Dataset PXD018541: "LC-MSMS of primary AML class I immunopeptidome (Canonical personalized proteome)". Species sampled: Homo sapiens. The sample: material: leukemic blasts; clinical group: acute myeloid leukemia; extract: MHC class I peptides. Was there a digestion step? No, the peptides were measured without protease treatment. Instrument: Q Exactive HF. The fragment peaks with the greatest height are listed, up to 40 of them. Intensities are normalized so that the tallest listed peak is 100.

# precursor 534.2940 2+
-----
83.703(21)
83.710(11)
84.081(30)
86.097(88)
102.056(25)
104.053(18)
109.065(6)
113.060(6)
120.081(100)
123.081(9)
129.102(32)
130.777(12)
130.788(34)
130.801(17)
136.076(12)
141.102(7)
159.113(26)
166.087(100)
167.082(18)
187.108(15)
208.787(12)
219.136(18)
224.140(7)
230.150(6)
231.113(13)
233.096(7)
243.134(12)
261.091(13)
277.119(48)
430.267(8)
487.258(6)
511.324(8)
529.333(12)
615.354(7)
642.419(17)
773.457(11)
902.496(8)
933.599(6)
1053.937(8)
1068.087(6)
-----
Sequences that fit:
1. VSTKILMEF (0.99)
Elemental formula: C49H82N10O14S
Precursor error: +0.2 ppm
Explained intensity: 66%
Protein: Structural maintenance of chromosomes protein 3 (SMC3, Q9UQE7)
Location: 568-576
Species: Homo sapiens
Stretches of unproven order: V1-S2, T3-I5
Explained peaks:
84.08	immonium K-NH3
86.10	immonium L/I
102.06	immonium E
104.05	immonium M
120.08	immonium F
159.11	a2+
166.09	y1+
187.11	b2+
230.15	int. TK
233.10	int. ME-CO
261.09	int. ME
277.12	y2-H2O+
430.27	int. STKI
487.26	int. ILME
511.32	b5-H2O+
529.33	b5+
642.42	b6+
773.46	b7+
902.50	b8+